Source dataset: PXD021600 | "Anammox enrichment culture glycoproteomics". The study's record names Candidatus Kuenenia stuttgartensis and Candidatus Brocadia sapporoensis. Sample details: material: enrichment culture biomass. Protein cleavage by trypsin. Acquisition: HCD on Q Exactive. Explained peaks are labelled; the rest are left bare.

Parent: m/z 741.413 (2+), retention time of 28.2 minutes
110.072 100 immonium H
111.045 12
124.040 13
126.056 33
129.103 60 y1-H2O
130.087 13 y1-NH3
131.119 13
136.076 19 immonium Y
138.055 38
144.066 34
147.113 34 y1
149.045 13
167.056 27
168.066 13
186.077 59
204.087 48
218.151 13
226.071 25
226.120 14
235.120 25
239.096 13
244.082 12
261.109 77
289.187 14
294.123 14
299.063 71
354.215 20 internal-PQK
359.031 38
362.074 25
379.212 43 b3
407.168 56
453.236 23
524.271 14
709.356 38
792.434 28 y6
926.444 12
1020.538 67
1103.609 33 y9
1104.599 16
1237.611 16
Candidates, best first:
1. IQHPTLPQKYEK - 90%
PTMs: none
Bond coverage: 3 of 11
Protein: Hypothetical (Monoheme) protein (KsCSTR_07900, Q1PZE7)
Residues: 122-133
Observed mass: 1480.811 Da
Residues the ladder does not order: I1-H3, P4-L6, P7-E11